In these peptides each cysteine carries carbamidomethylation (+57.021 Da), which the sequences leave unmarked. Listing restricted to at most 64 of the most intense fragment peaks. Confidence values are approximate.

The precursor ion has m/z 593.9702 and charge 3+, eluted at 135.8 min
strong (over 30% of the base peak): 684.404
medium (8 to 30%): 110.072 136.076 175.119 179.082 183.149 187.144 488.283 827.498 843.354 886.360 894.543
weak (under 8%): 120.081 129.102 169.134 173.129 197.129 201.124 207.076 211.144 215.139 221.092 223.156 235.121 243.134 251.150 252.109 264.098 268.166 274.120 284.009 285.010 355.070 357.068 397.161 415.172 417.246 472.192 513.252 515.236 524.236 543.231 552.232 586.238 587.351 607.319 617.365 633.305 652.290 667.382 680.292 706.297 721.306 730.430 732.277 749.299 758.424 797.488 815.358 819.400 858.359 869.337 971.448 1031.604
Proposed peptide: [+43.0058]-YGAHNYHPLPVALER
Match confidence: near certain, 99%
Not ruled out: none close
Mods: carbamylation on the N-terminus
Theoretical neutral mass: 1778.8853 Da
Precursor error: +2.0 ppm
Matched intensity: 71%
Assignments:
  110.072 imm H
  136.076 imm Y
  169.134 int(PV-CO)
  175.119 y1+
  179.082 a1+
  183.149 int(PL-CO)
  197.129 int(PV)
  207.076 b1+
  211.144 int(PL)
  215.139 int(LE-CO)
  235.121 int(HP)
  243.134 int(LE)
  252.109 int(HN)
  264.098 b2+
  268.166 int(PVA)
  415.172 int(HNY)
  417.246 y3+
  472.192 b4+
  488.283 y4+
  552.232 int(HNYH)
  586.238 b5+
  587.351 y5+
  667.382 y6-NH3+
  684.404 y6+
  721.306 a6+
  732.277 b6-NH3+
  749.299 b6+
  797.488 y7+
  858.359 a7+
  869.337 b7-NH3+
  886.360 b7+
  894.543 y8+
  1031.604 y9+

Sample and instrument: The specimen is from Homo sapiens. Cleavage enzyme: trypsin. How were the ions fragmented? By HCD.